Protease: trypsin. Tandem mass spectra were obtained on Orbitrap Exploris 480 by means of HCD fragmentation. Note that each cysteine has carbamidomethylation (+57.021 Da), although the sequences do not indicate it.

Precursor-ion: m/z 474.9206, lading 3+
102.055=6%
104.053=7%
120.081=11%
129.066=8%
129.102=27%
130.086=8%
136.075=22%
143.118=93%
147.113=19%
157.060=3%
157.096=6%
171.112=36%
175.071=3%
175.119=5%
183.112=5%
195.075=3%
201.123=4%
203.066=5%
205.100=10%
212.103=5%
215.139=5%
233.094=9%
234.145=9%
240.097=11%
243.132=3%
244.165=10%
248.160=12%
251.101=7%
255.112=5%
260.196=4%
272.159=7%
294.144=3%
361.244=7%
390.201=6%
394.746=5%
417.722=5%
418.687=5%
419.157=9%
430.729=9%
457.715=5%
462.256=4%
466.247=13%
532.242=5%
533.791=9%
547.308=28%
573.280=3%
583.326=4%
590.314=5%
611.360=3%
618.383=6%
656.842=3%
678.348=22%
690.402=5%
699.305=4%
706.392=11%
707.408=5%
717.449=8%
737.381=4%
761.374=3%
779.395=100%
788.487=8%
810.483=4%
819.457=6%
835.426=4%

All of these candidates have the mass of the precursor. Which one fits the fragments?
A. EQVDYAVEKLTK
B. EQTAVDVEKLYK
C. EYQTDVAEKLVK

The answer is A. Ion types: b and y; matched: 9 for A, 2 for B and 1 for C.

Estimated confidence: secure, 99%
Fragment annotation: 129.102 -> y1-H2O | 136.075 -> immonium Y | 147.113 -> y1 | 248.160 -> y2 | 240.097 -> b2-H2O | 533.791 -> y9^2 | 130.086 -> y1-NH3 | 717.449 -> y6 | 788.487 -> y7 | 361.244 -> y3 | 618.383 -> y5 | 102.055 -> a1 | 394.746 -> y7^2 | 583.326 -> y10^2
Probably co-isolated: AVTMADITK (2+), giving 171.112 -> b2 | 272.159 -> b3 | 547.308 -> y5 | 678.348 -> y6 | 779.395 -> y7